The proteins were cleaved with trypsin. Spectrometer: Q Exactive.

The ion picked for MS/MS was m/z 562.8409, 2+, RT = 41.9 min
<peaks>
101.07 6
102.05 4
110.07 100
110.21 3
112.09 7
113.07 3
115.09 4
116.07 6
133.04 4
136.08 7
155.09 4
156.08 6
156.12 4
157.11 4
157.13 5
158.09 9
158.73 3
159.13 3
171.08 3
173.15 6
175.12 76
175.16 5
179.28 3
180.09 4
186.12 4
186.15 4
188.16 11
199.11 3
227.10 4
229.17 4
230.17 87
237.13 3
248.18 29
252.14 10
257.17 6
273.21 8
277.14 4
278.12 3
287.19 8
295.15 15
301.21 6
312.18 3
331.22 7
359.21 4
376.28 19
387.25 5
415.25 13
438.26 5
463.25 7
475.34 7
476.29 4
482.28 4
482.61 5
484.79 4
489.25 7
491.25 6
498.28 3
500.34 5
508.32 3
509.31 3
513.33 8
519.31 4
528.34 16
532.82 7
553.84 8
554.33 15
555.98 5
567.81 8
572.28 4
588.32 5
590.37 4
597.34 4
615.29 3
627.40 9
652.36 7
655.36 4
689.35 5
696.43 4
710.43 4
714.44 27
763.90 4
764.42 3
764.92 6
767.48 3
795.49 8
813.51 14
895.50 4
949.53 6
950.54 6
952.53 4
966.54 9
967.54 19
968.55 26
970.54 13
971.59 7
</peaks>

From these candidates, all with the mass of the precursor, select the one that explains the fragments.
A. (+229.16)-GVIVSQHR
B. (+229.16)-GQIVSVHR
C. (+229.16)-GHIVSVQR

Pick B, (+229.16)-GQIVSVHR.

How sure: very high
Peak assignments: {"imm Q": 101.07, "imm H": 110.07, "imm R-NH3": 112.09, "y1-H2O": 157.11, "y1-NH3": 158.09, "y1": 175.12, "intact tag": 230.17, "b1": 287.19, "y2-NH3": 295.15, "y2": 312.18, "a2": 387.25, "b2": 415.25, "y4": 498.28, "a3": 500.34, "b3": 528.34, "precursor-H2O(2+)": 553.84, "precursor-NH3(2+)": 554.33, "y5": 597.34, "b4": 627.40, "b5-H2O": 696.43, "y6": 710.43, "b5": 714.44, "b6-H2O": 795.49, "b6": 813.51}